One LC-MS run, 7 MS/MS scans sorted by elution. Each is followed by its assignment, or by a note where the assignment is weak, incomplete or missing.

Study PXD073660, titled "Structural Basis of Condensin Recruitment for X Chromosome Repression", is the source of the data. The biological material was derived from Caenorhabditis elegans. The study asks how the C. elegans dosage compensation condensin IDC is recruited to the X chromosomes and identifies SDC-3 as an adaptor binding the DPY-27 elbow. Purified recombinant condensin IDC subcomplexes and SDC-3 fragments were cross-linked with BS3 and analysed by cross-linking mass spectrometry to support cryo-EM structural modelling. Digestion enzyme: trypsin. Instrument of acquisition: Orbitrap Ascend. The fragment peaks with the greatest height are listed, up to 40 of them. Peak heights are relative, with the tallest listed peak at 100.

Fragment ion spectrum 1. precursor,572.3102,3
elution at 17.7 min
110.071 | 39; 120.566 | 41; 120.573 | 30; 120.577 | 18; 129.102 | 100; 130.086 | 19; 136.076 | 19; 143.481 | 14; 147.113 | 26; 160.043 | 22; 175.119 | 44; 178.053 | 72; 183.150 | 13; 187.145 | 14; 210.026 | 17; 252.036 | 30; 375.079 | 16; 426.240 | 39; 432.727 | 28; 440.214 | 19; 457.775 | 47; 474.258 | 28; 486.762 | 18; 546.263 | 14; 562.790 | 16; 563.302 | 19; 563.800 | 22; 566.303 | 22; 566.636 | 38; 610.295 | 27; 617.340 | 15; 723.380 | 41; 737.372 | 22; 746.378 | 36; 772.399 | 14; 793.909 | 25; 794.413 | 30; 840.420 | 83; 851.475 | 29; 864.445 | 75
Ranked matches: no confident match
Neutral mass: 1713.909 Da

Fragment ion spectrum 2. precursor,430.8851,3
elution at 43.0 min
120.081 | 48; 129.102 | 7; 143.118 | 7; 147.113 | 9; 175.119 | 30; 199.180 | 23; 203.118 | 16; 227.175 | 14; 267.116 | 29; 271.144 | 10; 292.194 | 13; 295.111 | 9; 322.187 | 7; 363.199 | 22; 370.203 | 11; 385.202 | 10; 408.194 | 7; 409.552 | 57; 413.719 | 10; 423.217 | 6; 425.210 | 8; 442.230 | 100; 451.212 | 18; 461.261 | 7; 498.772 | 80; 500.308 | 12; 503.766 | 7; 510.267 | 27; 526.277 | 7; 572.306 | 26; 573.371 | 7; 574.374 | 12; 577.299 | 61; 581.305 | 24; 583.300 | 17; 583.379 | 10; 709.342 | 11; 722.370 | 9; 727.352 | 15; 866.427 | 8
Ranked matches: unassigned
Neutral mass: 1289.633 Da

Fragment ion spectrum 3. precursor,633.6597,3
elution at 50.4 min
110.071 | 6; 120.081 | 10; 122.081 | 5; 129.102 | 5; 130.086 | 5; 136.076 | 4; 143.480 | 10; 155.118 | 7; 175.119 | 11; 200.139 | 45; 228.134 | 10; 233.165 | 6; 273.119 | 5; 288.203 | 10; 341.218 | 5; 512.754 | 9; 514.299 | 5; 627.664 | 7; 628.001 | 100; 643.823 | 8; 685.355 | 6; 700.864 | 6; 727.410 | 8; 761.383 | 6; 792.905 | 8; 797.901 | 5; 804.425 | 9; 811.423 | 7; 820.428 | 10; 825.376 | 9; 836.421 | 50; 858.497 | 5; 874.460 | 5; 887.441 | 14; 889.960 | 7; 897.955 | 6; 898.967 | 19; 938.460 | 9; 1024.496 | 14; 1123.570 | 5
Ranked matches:
  NISGQIYK(+57.02)ISM(+15.99)TVTDR | 40%
Neutral mass: 1897.957 Da
Identified fragments:
110.071 | 6 "?"; 120.081 | 10 "?"; 122.081 | 5 "?"; 129.102 | 5 "?"; 130.086 | 5 "?"; 136.076 | 4 "immonium Y"; 143.480 | 10 "?"; 155.118 | 7 "?"; 175.119 | 11 "y1"; 200.139 | 45 "a2"; 228.134 | 10 "b2"; 233.165 | 6 "?"; 273.119 | 5 "y2-NH3"; 288.203 | 10 "?"; 341.218 | 5 "?"; 512.754 | 9 "?"; 514.299 | 5 "?"; 627.664 | 7 "?"; 628.001 | 100 "?"; 643.823 | 8 "y10^2"; 685.355 | 6 "?"; 700.864 | 6 "?"; 727.410 | 8 "?"; 761.383 | 6 "y7-CH4SO"; 792.905 | 8 "y13^2"; 797.901 | 5 "?"; 804.425 | 9 "y14-CH4SO^2"; 811.423 | 7 "?"; 820.428 | 10 "?"; 825.376 | 9 "y7"; 836.421 | 50 "y14^2"; 858.497 | 5 "?"; 874.460 | 5 "y8-CH4SO"; 887.441 | 14 "?"; 889.960 | 7 "?"; 897.955 | 6 "?"; 898.967 | 19 "?"; 938.460 | 9 "y8"; 1024.496 | 14 "?"; 1123.570 | 5 "y9"

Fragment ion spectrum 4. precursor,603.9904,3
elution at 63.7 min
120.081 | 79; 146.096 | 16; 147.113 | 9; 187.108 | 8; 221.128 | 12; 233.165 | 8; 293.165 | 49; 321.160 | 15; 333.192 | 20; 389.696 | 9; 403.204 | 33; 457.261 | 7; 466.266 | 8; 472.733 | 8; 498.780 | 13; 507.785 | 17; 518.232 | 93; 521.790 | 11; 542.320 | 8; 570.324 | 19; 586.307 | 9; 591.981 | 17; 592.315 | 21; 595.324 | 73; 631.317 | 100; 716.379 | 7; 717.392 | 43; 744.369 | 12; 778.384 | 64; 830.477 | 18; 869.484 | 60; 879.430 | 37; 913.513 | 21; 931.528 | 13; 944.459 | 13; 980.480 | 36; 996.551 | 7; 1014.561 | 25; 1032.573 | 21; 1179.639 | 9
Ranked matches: no peptide assigned
Neutral mass: 1808.949 Da

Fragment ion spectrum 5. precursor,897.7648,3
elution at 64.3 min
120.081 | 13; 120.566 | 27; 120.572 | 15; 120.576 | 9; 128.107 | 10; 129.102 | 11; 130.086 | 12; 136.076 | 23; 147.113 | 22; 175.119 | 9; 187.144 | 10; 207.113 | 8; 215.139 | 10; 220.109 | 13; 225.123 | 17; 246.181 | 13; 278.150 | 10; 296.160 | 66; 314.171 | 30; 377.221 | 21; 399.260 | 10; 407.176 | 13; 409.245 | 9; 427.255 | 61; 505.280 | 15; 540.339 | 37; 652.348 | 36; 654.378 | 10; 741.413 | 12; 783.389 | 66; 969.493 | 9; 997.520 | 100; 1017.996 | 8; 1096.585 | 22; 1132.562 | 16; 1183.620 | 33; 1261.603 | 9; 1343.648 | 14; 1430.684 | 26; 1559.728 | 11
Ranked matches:
  (+42.01)-LSALINSGGNYESC(+57.02)SVTIMFQMVK | 90%
Chemical formula: C116H187N29O38S3
Share of listed intensity explained: 87%
From protein: Chromosome condensation protein dpy-27 (dpy-27, P48996)
Protein's organism: Caenorhabditis elegans
Neutral mass: 2690.273 Da
Order taken from the database: L1-A3, G8-N10, T17-I18
Identified fragments:
120.081 | 13 "immonium F"; 120.566 | 27 "?"; 120.572 | 15 "?"; 120.576 | 9 "?"; 128.107 | 10 "a1"; 129.102 | 11 "y1-H2O"; 130.086 | 12 "y1-NH3"; 136.076 | 23 "immonium Y"; 147.113 | 22 "y1"; 175.119 | 9 "?"; 187.144 | 10 "?"; 207.113 | 8 "?"; 215.139 | 10 "a2"; 220.109 | 13 "?"; 225.123 | 17 "b2-H2O"; 246.181 | 13 "y2"; 278.150 | 10 "?"; 296.160 | 66 "b3-H2O"; 314.171 | 30 "b3"; 377.221 | 21 "y3"; 399.260 | 10 "a4"; 407.176 | 13 "internal MFQ"; 409.245 | 9 "b4-H2O"; 427.255 | 61 "b4"; 505.280 | 15 "y4"; 540.339 | 37 "b5"; 652.348 | 36 "y5"; 654.378 | 10 "b6"; 741.413 | 12 "b7"; 783.389 | 66 "y6"; 969.493 | 9 "b10"; 997.520 | 100 "y8"; 1017.996 | 8 "?"; 1096.585 | 22 "y9"; 1132.562 | 16 "b11"; 1183.620 | 33 "y10"; 1261.603 | 9 "b12"; 1343.648 | 14 "y11"; 1430.684 | 26 "y12"; 1559.728 | 11 "y13"

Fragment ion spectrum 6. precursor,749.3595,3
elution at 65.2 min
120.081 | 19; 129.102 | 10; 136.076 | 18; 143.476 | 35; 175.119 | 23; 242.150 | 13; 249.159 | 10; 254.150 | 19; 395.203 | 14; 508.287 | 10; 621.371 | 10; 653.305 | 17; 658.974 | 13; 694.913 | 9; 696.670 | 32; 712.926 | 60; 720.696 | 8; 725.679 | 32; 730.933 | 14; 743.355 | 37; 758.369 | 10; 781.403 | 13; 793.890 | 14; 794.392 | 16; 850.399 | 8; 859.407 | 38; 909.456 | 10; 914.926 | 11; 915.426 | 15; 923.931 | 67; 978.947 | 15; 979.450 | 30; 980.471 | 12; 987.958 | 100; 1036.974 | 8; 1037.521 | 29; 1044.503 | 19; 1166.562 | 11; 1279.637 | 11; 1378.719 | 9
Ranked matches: none found
Neutral mass: 2245.057 Da

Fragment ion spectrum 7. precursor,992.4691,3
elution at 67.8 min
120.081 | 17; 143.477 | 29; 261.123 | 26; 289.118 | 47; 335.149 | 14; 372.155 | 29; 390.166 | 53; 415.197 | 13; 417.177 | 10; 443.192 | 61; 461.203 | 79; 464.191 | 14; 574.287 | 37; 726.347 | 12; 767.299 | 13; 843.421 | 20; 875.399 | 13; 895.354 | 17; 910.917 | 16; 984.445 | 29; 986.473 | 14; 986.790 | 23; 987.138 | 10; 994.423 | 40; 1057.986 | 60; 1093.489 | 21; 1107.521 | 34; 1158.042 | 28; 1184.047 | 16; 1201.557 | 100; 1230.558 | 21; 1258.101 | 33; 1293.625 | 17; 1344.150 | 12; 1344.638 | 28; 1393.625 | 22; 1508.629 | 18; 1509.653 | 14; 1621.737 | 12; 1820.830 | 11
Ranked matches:
  (+26.02)-FDTAISTVFFAQLDYHVVQTSDEC(+57.02)R | 90%
Share of listed intensity explained: 88%
From protein: Chromosome condensation protein dpy-27 (dpy-27, P48996)
Protein's organism: Caenorhabditis elegans
Neutral mass: 2974.385 Da
Order taken from the database: F1-D2, T20-D22, C24-R25
Identified fragments:
120.081 | 17 "immonium F"; 143.477 | 29 "?"; 261.123 | 26 "a2"; 289.118 | 47 "b2"; 335.149 | 14 "y2"; 372.155 | 29 "b3-H2O"; 390.166 | 53 "b3"; 415.197 | 13 "?"; 417.177 | 10 "?"; 443.192 | 61 "b4-H2O"; 461.203 | 79 "b4"; 464.191 | 14 "y3"; 574.287 | 37 "b5"; 726.347 | 12 "?"; 767.299 | 13 "y6"; 843.421 | 20 "b8-H2O"; 875.399 | 13 "y14^2"; 895.354 | 17 "y7"; 910.917 | 16 "y15^2"; 984.445 | 29 "y16^2"; 986.473 | 14 "precursor-H2O^3"; 986.790 | 23 "precursor-NH3^3"; 987.138 | 10 "?"; 994.423 | 40 "y8"; 1057.986 | 60 "y17^2"; 1093.489 | 21 "y9"; 1107.521 | 34 "y18^2"; 1158.042 | 28 "y19^2"; 1184.047 | 16 "?"; 1201.557 | 100 "y20^2"; 1230.558 | 21 "y10"; 1258.101 | 33 "y21^2"; 1293.625 | 17 "y22^2"; 1344.150 | 12 "y23^2"; 1344.638 | 28 "?"; 1393.625 | 22 "y11"; 1508.629 | 18 "y12"; 1509.653 | 14 "?"; 1621.737 | 12 "y13"; 1820.830 | 11 "y15"